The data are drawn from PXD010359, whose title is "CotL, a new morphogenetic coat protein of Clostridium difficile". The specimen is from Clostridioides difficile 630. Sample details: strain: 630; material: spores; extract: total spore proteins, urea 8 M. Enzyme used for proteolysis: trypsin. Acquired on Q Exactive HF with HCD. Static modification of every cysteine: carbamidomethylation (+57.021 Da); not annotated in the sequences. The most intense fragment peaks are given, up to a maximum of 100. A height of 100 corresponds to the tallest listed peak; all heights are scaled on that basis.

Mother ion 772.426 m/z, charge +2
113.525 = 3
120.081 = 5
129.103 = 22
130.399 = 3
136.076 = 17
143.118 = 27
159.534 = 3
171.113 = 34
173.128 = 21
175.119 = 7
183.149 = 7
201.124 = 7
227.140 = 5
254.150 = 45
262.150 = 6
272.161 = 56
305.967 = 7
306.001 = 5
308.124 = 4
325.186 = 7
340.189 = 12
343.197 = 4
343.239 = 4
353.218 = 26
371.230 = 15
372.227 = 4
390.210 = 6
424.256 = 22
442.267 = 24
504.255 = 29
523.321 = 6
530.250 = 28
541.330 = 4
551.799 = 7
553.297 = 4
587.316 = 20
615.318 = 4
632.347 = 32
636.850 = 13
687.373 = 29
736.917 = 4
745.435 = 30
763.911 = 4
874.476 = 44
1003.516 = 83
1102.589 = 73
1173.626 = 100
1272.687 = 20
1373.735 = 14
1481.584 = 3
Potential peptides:
- AVTVAVEELKNQSR (confident)
Mods: none | Elemental formula: C65H114N20O23 | Theoretical neutral mass: 1542.8366 Da | Matched intensity: 84% | Residues whose order the peaks leave open: A1-V2
Fragment ions: y1 at 175.119, y2 at 262.150, y3 at 390.210, y4 at 504.255, y5 at 632.347, y6 at 745.435, y7 at 874.476, y8 at 1003.516, y9 at 1102.589, y9++ at 551.799, y10 at 1173.626, y10++ at 587.316, y11 at 1272.687, y11++ at 636.850, y12 at 1373.735, y12++ at 687.373, b2 at 171.113, b3 at 272.161, b4 at 371.230, b5 at 442.267, b6 at 541.330, y5-NH3 at 615.318, b3-H2O at 254.150, b4-H2O at 353.218, b5-H2O at 424.256, b6-H2O at 523.321, a2 at 143.118, precursor-NH3++ at 763.911, int VT-CO at 173.128, int VT at 201.124